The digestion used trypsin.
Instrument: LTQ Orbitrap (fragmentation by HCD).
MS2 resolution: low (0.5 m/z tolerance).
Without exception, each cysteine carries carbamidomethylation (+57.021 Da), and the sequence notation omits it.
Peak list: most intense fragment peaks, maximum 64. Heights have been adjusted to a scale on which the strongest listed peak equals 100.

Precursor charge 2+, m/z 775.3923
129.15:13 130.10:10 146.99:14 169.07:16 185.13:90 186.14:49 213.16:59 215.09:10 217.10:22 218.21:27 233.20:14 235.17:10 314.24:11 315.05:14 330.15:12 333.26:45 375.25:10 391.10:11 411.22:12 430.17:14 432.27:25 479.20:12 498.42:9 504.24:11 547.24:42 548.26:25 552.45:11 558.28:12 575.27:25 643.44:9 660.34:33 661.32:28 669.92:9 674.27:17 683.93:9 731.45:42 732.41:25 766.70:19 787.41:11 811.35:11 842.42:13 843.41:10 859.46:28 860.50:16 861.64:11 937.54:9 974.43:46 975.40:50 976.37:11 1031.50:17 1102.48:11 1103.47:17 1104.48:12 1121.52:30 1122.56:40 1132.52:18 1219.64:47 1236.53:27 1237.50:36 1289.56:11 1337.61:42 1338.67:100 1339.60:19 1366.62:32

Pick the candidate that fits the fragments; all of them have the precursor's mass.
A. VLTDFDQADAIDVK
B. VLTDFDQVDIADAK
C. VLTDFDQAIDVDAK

Result: C, VLTDFDQAIDVDAK.

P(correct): 99%
Marked peaks: 185.13 (a(2)); 213.16 (b(2)); 974.43 (y(9)); 333.26 (y(3)); 547.24 (y(5)); 1337.61 (y(12)); 731.45 (y(7)); 660.34 (y(6)); 1121.52 (y(10)); 859.46 (y(8)); 218.21 (y(2)); 1236.53 (y(11)); 432.27 (y(4)); 732.41 (y(7) 13C); 860.50 (y(8) 13C); 146.99 (y(1)); 430.17 (y(8)++); 842.42 (y(8)-NH3); 129.15 (y(1)-H2O); 558.28 (b(5)-H2O); 411.22 (b(4)-H2O); 314.24 (b(3)); 552.45 (y(10)-H2O++)